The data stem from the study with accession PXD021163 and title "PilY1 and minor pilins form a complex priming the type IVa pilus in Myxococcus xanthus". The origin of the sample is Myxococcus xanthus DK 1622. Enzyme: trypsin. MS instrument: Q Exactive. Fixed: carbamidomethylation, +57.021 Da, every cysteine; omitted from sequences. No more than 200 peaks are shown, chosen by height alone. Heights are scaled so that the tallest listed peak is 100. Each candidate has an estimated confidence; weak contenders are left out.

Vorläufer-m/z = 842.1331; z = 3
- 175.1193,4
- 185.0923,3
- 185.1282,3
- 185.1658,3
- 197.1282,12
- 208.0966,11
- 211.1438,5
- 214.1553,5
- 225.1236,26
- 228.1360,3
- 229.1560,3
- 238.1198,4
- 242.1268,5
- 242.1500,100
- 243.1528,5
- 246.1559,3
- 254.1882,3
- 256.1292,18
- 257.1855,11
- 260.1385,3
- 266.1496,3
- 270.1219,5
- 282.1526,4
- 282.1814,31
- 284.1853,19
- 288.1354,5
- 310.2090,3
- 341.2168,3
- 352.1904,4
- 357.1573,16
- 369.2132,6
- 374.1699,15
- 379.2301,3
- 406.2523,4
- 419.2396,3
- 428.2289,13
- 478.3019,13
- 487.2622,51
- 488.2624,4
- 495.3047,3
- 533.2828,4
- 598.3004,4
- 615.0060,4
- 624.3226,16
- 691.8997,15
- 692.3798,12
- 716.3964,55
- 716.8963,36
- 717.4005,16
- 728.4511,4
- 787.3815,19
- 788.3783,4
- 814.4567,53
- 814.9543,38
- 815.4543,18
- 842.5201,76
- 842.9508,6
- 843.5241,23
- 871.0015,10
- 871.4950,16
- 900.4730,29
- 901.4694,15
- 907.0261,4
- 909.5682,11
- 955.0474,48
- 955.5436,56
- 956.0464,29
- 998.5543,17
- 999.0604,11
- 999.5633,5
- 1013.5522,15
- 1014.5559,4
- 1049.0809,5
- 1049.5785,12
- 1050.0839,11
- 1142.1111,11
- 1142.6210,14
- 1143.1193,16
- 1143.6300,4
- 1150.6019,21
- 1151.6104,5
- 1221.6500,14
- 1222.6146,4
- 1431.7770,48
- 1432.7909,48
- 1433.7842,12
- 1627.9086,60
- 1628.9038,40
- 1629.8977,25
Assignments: 175.1193 is y1; 487.2622 is y5; 624.3226 is y6; 787.3815 is y7; 900.4730 is y8; 1013.5522 is y9; 1150.6019 is y10; 1221.6500 is y11; 1431.7770 is y13; 716.3964 is y13++; 1627.9086 is y15; 814.4567 is y15++; 871.0015 is y16++; 955.0474 is y18++; 998.5543 is y19++; 1049.0809 is y20++; 1142.1111 is y21++; 242.1500 is b2; 428.2289 is b3; 225.1236 is b2-NH3; 598.3004 is b5-H2O; 214.1553 is a2; 185.0923 is int SP; 185.1282 is int AL; 197.1282 is int PV; 211.1438 is int LP; 238.1198 is int SPA-H2O; 256.1292 is int SPA; 260.1385 is int WT-CO; 270.1219 is int WT-H2O; 282.1814 is int PAL; 288.1354 is int WT; 369.2132 is int SPAL; 419.2396 is int PLAH; 478.3019 is int PALPV; 243.1528 is b2 iso1; 488.2624 is y5 iso1; 716.8963 is y13++ iso1; 717.4005 is y13++ iso2; 788.3783 is y7 iso1; 814.9543 is y15++ iso1; 815.4543 is y15++ iso2; 901.4694 is y8 iso1; 955.5436 is y18++ iso1; 956.0464 is y18++ iso2; 999.0604 is y19++ iso1; 999.5633 is y19++ iso2; 1014.5559 is y9 iso1; 1049.5785 is y20++ iso1; 1050.0839 is y20++ iso2; 1142.6210 is y21++ iso1; 1143.1193 is y21++ iso2; 1143.6300 is y21++ iso3; 1151.6104 is y10 iso1; 1432.7909 is y13 iso1; 1433.7842 is y13 iso2; 1628.9038 is y15 iso1; 1629.8977 is y15 iso2
Proposed sequence: LQWTSPALPVPLAHILYHPGASR (secure, 99%)
Mods: none
Formula: C119H182N32O29
Calculated mass: 2523.3750 Da
Precursor mass error: +1.0 ppm
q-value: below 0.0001
Protein match: Uncharacterized protein (MXAN_4641, Q1D3G6)
Taxon: Myxococcus xanthus
Residues whose order the peaks leave open: L1-Q2, P6-A7, P9-V10, P11-L12, P19-S22